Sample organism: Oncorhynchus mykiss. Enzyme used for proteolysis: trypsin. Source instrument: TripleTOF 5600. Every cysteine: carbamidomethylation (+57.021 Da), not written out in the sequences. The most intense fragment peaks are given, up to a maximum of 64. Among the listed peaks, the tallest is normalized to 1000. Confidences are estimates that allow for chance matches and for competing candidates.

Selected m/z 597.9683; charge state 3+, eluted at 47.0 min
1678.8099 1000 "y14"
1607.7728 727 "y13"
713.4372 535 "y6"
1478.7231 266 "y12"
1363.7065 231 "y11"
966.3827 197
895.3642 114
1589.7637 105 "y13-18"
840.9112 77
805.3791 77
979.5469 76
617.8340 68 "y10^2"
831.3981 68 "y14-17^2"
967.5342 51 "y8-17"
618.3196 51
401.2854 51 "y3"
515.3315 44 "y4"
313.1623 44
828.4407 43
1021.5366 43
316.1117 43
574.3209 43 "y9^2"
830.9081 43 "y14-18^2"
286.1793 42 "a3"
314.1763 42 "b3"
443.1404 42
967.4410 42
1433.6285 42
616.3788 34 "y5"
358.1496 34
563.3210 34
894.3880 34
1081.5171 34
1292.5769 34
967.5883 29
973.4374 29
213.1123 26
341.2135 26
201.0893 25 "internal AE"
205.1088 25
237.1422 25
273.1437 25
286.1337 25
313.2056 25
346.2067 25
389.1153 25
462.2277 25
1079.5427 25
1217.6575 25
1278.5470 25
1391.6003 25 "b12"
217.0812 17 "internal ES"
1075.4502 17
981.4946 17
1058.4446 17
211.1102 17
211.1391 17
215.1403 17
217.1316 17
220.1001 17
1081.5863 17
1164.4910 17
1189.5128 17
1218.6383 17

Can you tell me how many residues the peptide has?
The peptide has 15 residues.

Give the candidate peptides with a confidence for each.
- IAEDESYRDPTNILR: 99%

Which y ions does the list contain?
y3, y4, y5, y6, y9, y10, y11, y12, y13 and y14.